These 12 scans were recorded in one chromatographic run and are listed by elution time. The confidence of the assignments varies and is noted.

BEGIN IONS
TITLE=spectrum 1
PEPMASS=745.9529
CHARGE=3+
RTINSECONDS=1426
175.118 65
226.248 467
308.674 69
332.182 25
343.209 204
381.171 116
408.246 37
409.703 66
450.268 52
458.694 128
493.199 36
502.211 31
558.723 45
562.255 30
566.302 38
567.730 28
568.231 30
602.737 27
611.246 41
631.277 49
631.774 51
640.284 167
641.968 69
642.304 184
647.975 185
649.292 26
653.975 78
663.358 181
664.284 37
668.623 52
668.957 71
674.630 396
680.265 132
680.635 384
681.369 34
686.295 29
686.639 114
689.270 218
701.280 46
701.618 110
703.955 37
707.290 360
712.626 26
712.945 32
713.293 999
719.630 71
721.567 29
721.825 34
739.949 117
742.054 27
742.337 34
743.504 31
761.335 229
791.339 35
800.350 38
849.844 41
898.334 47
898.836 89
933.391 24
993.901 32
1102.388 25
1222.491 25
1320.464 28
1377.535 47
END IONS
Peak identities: 175.12 = y(1) +R, 343.21 = y(3) +PA, 664.28 = y(6) +PGS[Phospho], 761.34 = y(7) +P, 381.17 = y(7)^2, 1102.39 = y(10) +SSS[Phospho], 1320.46 = y(12) +SM, 450.27 = b(3) +HRR, 458.69 = b(7)^2, 502.21 = b(8)^2 +S, 567.73 = b(9)^2 +M, 611.25 = b(10)^2 +S, 566.30 = y(6)-98, 663.36 = y(7)-98, 332.18 = y(7)-98^2, 568.23 = y(11)-98^2, 1222.49 = y(12)-98, 308.67 = b(5)-98^2, 409.70 = b(7)-98^2, 493.20 = b(8)-18^2, 558.72 = b(9)-18^2, 562.26 = b(10)-98^2, 602.74 = b(10)-17^2, 1377.54 = b(12)-98, 689.27 = b(12)-98^2, 898.33 = b(16)-98^2, 713.29 = prec-98^3, 739.95 = prec-18^3, 898.84 = b(16)-98^2+i
Candidates, best first:
  HRRPS[Phospho]SDSMSSS[Phospho]PPGS[Phospho]PAR, 85%
  HRRPS[Phospho]SDSMSS[Phospho]SPPGS[Phospho]PAR, 5%
  HRRPSS[Phospho]DSMSSS[Phospho]PPGS[Phospho]PAR, 5%
These differ only in where the modification sits.
Elemental formula: C79H133N30O38P3S
Stretches of unproven order: H1-R3, P4-D7, S11-S12, P14-S16, P17-A18

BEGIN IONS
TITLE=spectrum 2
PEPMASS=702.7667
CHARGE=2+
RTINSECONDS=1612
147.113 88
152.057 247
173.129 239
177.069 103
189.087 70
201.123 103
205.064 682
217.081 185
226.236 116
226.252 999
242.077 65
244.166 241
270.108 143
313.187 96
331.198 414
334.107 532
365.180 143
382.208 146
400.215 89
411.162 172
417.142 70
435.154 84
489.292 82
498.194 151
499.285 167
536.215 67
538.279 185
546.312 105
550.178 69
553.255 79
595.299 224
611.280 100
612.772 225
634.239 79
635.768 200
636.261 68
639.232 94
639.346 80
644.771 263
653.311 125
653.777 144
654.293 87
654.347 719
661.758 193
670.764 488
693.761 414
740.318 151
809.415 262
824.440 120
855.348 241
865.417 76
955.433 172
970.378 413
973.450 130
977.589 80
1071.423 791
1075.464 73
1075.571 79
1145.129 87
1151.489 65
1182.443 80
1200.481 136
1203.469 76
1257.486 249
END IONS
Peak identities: 147.11 = y(1) +K, 244.17 = y(2) +P, 411.16 = y(3) +S[Phospho], 498.19 = y(4) +S, 611.28 = y(5) +L, 740.32 = y(6) +E, 855.35 = y(7) +D, 970.38 = y(8) +D, 1071.42 = y(9) +T, 536.22 = y(9)^2, 1257.49 = y(11) +GE, 205.06 = b(2) +M[Oxidation]G, 334.11 = b(3) +E, 435.15 = b(4) +T, 550.18 = b(5) +D, 313.19 = y(3)-98, 400.22 = y(4)-98, 973.45 = y(9)-98, 1182.44 = y(10)-18, 270.11 = b(3)-64, 417.14 = b(4)-18, 177.07 = a(2), 653.78 = prec-98^2, 670.76 = prec-64^2, 693.76 = prec-18^2, 173.13 = internal LS-28, 189.09 = internal TD-28, 201.12 = internal LS, 217.08 = internal TD
Candidates, best first:
  M[Oxidation]GETDDELSS[Phospho]PK, 85%
  M[Oxidation]GETDDELS[Phospho]SPK, 15%
These differ only in where the modification sits.
Elemental formula: C52H86N13O28PS
Specificity: one end was not made by the enzyme
Stretches of unproven order: none

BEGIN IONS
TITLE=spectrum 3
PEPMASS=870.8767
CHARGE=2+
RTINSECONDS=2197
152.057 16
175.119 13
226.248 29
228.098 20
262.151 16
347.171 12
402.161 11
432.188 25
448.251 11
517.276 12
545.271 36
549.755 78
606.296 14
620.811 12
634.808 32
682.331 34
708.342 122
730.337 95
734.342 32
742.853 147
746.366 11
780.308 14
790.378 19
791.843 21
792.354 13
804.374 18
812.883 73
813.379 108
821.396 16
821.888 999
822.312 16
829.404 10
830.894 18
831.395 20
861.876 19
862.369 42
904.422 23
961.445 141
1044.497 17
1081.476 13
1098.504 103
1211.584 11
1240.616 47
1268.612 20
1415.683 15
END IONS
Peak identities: 175.12 = y(1) +R, 262.15 = y(2) +S, 448.25 = y(4) +SV, 790.38 = y(7) +NNN, 904.42 = y(8) +N, 961.45 = y(9) +G, 1098.50 = y(10) +H, 549.76 = y(10)^2, 1211.58 = y(11) +I, 606.30 = y(11)^2, 1268.61 = y(12) +G, 634.81 = y(12)^2, 1415.68 = y(13) +F, 708.34 = y(13)^2, 791.84 = y(14)^2 +S[Phospho], 780.31 = b(7), 742.85 = y(14)-98^2, 228.10 = b(3)-98, 432.19 = b(5)-98, 545.27 = b(6)-98, 682.33 = b(7)-98, 1081.48 = b(11)-98, 821.89 = prec-98^2, 861.88 = prec-18^2, 862.37 = prec-17^2
Candidates, best first:
  SAS[Phospho]FGIHGNNNNSVSR, 98%
Elemental formula: C67H106N25O28P
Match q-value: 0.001
Stretches of unproven order: S1-A2, S13-V14

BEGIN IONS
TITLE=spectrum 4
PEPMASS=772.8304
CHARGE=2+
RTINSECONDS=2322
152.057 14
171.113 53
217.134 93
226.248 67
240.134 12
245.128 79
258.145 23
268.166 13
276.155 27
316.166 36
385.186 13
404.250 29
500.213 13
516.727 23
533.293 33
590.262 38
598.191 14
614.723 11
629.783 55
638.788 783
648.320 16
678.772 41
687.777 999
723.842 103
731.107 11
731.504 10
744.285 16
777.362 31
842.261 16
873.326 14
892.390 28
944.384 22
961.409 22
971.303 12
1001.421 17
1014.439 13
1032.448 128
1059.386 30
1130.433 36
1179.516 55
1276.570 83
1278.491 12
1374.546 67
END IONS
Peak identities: 276.16 = y(2) +EK, 404.25 = y(3) +K, 533.29 = y(4) +E, 648.32 = y(5) +D, 777.36 = y(6) +E, 892.39 = y(7) +D, 1059.39 = y(8) +S[Phospho], 1130.43 = y(9) +A, 1374.55 = y(11) +PF, 687.78 = y(11)^2, 171.11 = b(2) +AV, 268.17 = b(3) +P, 258.15 = y(2)-18, 961.41 = y(8)-98, 1032.45 = y(9)-98, 516.73 = y(9)-98^2, 1179.52 = y(10)-98, 590.26 = y(10)-98^2, 1276.57 = y(11)-98, 638.79 = y(11)-98^2, 678.77 = y(11)-18^2, 723.84 = prec-98^2, 217.13 = internal PF-28, 245.13 = internal PF, 316.17 = internal PFA, 598.19 = internal PFAS[Phospho]D
Candidates, best first:
  AVPFAS[Phospho]DEDEKEK, 99%
Elemental formula: C63H98N15O28P
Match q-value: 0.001
Specificity: one end was not made by the enzyme
Stretches of unproven order: A1-V2, E12-K13

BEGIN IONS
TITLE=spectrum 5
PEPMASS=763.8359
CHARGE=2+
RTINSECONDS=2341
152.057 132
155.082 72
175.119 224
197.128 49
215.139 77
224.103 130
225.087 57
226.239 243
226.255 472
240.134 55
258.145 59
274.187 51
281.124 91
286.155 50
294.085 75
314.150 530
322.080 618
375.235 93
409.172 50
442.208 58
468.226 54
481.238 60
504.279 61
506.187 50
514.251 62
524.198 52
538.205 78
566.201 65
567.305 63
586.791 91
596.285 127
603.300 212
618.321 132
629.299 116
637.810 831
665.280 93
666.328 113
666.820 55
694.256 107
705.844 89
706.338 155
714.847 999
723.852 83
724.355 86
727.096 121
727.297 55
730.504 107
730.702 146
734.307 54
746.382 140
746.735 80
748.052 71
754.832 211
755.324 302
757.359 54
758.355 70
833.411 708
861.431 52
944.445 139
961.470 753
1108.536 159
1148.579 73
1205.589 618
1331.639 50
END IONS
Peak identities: 175.12 = y(1) +R, 274.19 = y(2) +V, 375.24 = y(3) +T, 504.28 = y(4) +E, 618.32 = y(5) +N, 746.38 = y(6) +Q, 833.41 = y(7) +S, 961.47 = y(8) +Q, 481.24 = y(8)^2, 1108.54 = y(9) +F, 1205.59 = y(10) +P, 603.30 = y(10)^2, 155.08 = b(2) +PG, 322.08 = b(3) +S[Phospho], 566.20 = b(5) +PF, 694.26 = b(6) +Q, 944.45 = y(8)-17, 637.81 = y(11)-98^2, 1331.64 = y(12)-98, 224.10 = b(3)-98, 468.23 = b(5)-98, 596.29 = b(6)-98, 294.09 = a(3), 538.21 = a(5), 714.85 = prec-98^2, 754.83 = prec-18^2, 755.32 = prec-17^2
Candidates, best first:
  PGS[Phospho]PFQSQNETVR, 99%
Elemental formula: C61H96N19O25P
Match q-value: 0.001
Stretches of unproven order: P1-G2

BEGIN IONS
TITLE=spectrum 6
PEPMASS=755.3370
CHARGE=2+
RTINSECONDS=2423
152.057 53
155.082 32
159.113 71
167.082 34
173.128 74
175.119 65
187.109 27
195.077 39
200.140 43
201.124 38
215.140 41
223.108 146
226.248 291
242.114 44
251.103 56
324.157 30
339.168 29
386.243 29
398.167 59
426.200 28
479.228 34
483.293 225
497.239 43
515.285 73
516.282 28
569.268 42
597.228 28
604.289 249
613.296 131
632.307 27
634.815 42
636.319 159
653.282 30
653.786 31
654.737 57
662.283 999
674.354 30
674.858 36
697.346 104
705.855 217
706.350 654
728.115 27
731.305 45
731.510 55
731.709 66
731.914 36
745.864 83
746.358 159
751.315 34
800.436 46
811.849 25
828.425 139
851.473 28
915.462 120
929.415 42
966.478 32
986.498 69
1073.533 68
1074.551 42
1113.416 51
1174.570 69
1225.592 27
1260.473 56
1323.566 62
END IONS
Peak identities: 175.12 = y(1) +R, 632.31 = y(5), 828.43 = y(7) +PV, 915.46 = y(8) +S, 1323.57 = y(12), 662.28 = y(12)^2, 187.11 = b(2) +SV, 1225.59 = y(12)-98, 613.30 = y(12)-98^2, 653.28 = y(12)-18^2, 497.24 = b(6)-98, 159.11 = a(2), 706.35 = prec-98^2, 155.08 = internal PG, 653.79 = y(12)-18^2+i
Candidates, best first:
  SVPGS[Phospho]SSPVENVDR, 35%
  SVPGSS[Phospho]SPVENVDR, 25%
These differ only in where the modification sits.

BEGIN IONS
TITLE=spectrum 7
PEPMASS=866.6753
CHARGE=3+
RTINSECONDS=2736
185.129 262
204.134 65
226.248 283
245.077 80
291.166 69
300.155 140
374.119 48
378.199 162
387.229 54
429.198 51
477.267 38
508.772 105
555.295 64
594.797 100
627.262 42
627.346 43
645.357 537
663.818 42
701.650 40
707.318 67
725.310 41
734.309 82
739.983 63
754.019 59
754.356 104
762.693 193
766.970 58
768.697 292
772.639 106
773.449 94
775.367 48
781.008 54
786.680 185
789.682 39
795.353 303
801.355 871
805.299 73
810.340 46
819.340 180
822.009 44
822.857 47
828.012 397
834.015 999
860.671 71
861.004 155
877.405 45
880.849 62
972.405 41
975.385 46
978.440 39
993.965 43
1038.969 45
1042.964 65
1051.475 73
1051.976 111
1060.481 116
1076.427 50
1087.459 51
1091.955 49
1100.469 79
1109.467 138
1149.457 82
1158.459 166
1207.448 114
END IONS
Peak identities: 204.13 = y(2) +GK, 291.17 = y(3) +S, 378.20 = y(4) +S, 477.27 = y(5) +V, 645.36 = y(7) +PA, 773.45 = y(8) +K, 387.23 = y(8)^2, 508.77 = y(10)^2 +NE, 594.80 = y(12)^2 +GD, 880.85 = y(16)^2, 1207.45 = y(21)^2, 805.30 = y(21)^3, 185.13 = b(2) +AI, 300.16 = b(3) +D, 429.20 = b(4) +E, 975.39 = b(8), 1076.43 = b(9) +T, 627.35 = y(7)-18, 1158.46 = y(21)-98^2, 627.26 = b(6)-98, 877.41 = b(8)-98, 834.02 = prec-98^3, 860.67 = prec-18^3, 861.00 = prec-17^3, 245.08 = internal DE, 374.12 = internal DEE
Candidates, best first:
  AIDEES[Phospho]LHTS[Phospho]S[Phospho]GDNEKPAVSSGK, 65%
  AIDEES[Phospho]LHT[Phospho]S[Phospho]SGDNEKPAVSSGK, 15%
  AIDEES[Phospho]LHT[Phospho]SS[Phospho]GDNEKPAVSSGK, 15%
These differ only in where the modification sits.

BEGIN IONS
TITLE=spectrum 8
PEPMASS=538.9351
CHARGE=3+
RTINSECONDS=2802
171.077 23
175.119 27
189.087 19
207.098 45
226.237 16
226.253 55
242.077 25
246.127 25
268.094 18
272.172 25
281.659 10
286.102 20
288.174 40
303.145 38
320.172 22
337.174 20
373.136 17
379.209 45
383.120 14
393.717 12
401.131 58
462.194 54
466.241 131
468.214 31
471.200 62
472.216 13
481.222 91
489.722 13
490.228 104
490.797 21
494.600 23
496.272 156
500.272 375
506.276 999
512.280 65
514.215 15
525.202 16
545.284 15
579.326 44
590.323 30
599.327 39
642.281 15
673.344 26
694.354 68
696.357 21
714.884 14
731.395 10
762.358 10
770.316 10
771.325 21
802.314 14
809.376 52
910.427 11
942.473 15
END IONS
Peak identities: 175.12 = y(1) +R, 272.17 = y(2) +P, 288.17 = y(4)^2 +FR, 320.17 = b(2) +YR, 545.28 = b(4) +PQ, 673.34 = b(5) +Q, 337.17 = b(5)^2, 393.72 = b(6)^2 +L, 731.40 = y(6)-98, 599.33 = y(10)-98^2, 303.15 = b(2)-17, 506.28 = prec-98^3
Candidates, best first:
  YRPQQLSS[Phospho]FRPR, 50%
  YRPQQLS[Phospho]SFRPR, 35%
These differ only in where the modification sits.

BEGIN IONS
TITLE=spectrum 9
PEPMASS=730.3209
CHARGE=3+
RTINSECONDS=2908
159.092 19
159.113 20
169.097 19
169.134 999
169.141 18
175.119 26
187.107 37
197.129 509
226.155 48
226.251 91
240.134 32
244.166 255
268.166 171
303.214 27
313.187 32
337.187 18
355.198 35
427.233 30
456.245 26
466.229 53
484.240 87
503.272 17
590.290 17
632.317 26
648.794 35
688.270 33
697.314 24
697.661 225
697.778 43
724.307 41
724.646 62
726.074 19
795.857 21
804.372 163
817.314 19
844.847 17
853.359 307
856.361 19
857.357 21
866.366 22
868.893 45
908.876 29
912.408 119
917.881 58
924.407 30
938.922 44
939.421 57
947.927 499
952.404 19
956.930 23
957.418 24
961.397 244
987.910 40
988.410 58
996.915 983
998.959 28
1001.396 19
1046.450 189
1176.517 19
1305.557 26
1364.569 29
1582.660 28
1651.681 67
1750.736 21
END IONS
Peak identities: 244.17 = y(2) +PK, 688.27 = y(5) +YNS[Phospho], 817.31 = y(6) +E, 697.78 = y(10)^2, 853.36 = y(13)^2 +PVD, 917.88 = y(14)^2 +E, 961.40 = y(15)^2 +S, 996.92 = y(16)^2 +A, 1046.45 = y(17)^2 +V, 197.13 = b(2) +PV, 268.17 = b(3) +A, 355.20 = b(4) +S, 484.24 = b(5) +E, 226.16 = y(2)-18, 313.19 = y(3)-98, 427.23 = y(4)-98, 590.29 = y(5)-98, 648.79 = y(10)-98^2, 804.37 = y(13)-98^2, 844.85 = y(13)-17^2, 868.89 = y(14)-98^2, 908.88 = y(14)-18^2, 912.41 = y(15)-98^2, 947.93 = y(16)-98^2, 987.91 = y(16)-18^2, 988.41 = y(16)-17^2, 337.19 = b(4)-18, 466.23 = b(5)-18, 924.41 = b(16)-98^2, 169.13 = a(2), 456.25 = a(5), 697.66 = prec-98^3, 724.65 = prec-17^3
Candidates, best first:
  PVASEPVDREYEEYNS[Phospho]PK, 99%
Elemental formula: C92H138N23O37P
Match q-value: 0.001
Stretches of unproven order: P6-D8, R9-E12, Y14-S16, P17-K18

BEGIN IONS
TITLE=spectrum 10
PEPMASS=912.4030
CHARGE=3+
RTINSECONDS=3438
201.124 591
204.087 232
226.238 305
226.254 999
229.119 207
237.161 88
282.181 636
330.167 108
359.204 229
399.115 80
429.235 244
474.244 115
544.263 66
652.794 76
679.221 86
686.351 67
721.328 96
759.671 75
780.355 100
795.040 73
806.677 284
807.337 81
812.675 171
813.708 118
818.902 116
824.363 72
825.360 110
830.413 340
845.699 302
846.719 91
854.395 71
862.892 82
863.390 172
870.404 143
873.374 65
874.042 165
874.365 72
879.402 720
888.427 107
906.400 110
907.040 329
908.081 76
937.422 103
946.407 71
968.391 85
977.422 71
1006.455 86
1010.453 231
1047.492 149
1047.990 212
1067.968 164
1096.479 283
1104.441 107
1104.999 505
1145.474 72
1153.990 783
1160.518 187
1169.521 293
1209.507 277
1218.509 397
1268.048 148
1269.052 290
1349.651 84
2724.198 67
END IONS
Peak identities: 359.20 = y(3) +PSR, 968.39 = y(8), 1096.48 = y(9) +K, 652.79 = y(11)^2 +AH, 879.40 = y(15)^2, 1010.45 = y(17)^2 +FD, 1067.97 = y(18)^2 +D, 1153.99 = y(20)^2 +N[Deamidated]G, 1218.51 = y(21)^2 +E, 812.68 = y(21)^3, 1268.05 = y(22)^2 +V, 845.70 = y(22)^3, 201.12 = b(2) +VT, 429.24 = b(4) +VE, 544.26 = b(5) +N[Deamidated], 863.39 = b(8) +GDF, 870.40 = y(8)-98, 830.41 = y(15)-98^2, 1047.49 = y(19)-98^2, 1105.00 = y(20)-98^2, 1145.47 = y(20)-17^2, 1169.52 = y(21)-98^2, 1209.51 = y(21)-18^2, 282.18 = b(3)-18, 906.40 = prec-18^3, 229.12 = internal VE, 330.17 = internal TVE, 1047.99 = y(19)-98^2+i
Candidates, best first:
  VTVEN[Deamidated]GDFDPQEVAHKGEQQS[Phospho]PSR, 90%
Elemental formula: C111H172N33O46P
Stretches of unproven order: V1-T2, P10-V13, A14-H15, G17-S21, P22-R24

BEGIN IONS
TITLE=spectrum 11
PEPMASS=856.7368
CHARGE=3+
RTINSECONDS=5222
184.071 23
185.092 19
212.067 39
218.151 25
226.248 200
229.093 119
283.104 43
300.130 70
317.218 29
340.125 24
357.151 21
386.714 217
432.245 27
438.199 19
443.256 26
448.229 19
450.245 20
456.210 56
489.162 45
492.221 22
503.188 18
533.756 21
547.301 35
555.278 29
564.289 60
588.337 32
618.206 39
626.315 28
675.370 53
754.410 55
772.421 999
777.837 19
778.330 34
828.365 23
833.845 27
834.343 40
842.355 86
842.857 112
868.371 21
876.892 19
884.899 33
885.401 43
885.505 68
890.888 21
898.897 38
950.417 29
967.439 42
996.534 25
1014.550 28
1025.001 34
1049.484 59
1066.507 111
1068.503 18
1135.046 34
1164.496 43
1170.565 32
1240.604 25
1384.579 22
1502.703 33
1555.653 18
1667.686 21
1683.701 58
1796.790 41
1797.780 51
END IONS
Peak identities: 218.15 = y(2) +AK, 317.22 = y(3) +V, 432.25 = y(4) +D, 588.34 = y(6) +GV, 675.37 = y(7) +S, 772.42 = y(8) +P, 386.71 = y(8)^2, 885.51 = y(9) +I, 443.26 = y(9)^2, 1014.55 = y(10) +E, 1240.60 = y(12) +ED[Dehydrated], 1502.70 = y(14) +FD, 1025.00 = y(19)^2, 1135.05 = y(21)^2 +GY, 1170.57 = y(22)^2 +A, 229.09 = b(2) +NN, 300.13 = b(3) +A, 357.15 = b(4) +G, 868.37 = b(8), 967.44 = b(9) +V, 1066.51 = b(10) +V, 533.76 = b(10)^2, 777.84 = b(14)^2, 1683.70 = b(15) +E, 842.36 = b(15)^2, 1796.79 = b(16) +I, 898.90 = b(16)^2, 754.41 = y(8)-18, 996.53 = y(10)-18, 212.07 = b(2)-17, 283.10 = b(3)-17, 340.13 = b(4)-17, 503.19 = b(5)-17, 950.42 = b(9)-17, 1049.48 = b(10)-17, 833.85 = b(15)-17^2, 185.09 = internal PS, 448.23 = internal PHNV, 450.25 = internal HNVV, 456.21 = internal PSGVD, 489.16 = internal FDED[Dehydrated], 547.30 = internal PHNVV, 555.28 = internal PSGVDV, 834.34 = b(15)-17^2+i, 842.86 = b(15)^2+i, 1797.78 = b(16)+i
Candidates, best first:
  NNAGYPHNVVFDED[Dehydrated]EIPSGVDVAK, 50%
  NNAGYPHNVVFD[Dehydrated]EDEIPSGVDVAK, 20%
  NNAGYPHNVVFDE[Dehydrated]DEIPSGVDVAK, 20%
These differ only in where the modification sits.
Protein: Plastocyanin major isoform, chloroplastic (DRT112, P42699)

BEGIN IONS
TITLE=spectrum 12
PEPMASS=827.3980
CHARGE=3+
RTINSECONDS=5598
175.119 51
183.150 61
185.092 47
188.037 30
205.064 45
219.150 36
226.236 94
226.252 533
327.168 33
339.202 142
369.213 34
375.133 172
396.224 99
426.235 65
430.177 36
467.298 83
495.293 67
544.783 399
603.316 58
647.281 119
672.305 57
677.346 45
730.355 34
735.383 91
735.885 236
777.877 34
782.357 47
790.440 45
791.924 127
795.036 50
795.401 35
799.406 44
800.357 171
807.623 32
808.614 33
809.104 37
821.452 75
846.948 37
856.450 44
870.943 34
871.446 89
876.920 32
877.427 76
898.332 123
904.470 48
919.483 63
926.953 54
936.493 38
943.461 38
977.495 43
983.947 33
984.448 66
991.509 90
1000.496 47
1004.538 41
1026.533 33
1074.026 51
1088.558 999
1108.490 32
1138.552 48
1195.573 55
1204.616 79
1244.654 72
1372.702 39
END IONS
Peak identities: 677.35 = y(6), 790.44 = y(7) +L, 904.47 = y(9) +GG, 991.51 = y(10) +S, 1088.56 = y(11) +P, 544.78 = y(11)^2, 1244.65 = y(13) +GV, 1372.70 = y(14) +Q, 791.92 = y(16)^2 +PL, 1004.54 = y(20)^2, 898.33 = b(8), 1108.49 = b(10) +PL, 846.95 = y(17)-18^2, 375.13 = b(4)-98, 672.31 = b(7)-98, 800.36 = b(8)-98, 1138.55 = b(11)-98, 1195.57 = b(12)-98, 185.09 = internal PS, 339.20 = internal LQP, 369.21 = internal APSL, 396.22 = internal PLQG, 426.24 = internal PSLQ, 495.29 = internal PLQGV
Candidates, best first:
  S[Phospho]M[Oxidation]SAPSLQPLQGVPSGGLQSSEVK, 75%
  SM[Oxidation]S[Phospho]APSLQPLQGVPSGGLQSSEVK, 10%
These differ only in where the modification sits.

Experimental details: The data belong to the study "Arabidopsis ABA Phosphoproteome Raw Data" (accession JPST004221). The sample was obtained from Arabidopsis thaliana. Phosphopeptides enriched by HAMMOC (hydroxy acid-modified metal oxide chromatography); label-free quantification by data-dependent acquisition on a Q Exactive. Recorded for this sample: strain: Col-0; genotype: wild type; material: shoot; treatment: abscisic acid (ABA); dose: 50 µM; time: 90 min; extract: phosphopeptide enrichment (HAMMOC). Protein digestion was performed with trypsin. Acquired on Q Exactive with HCD.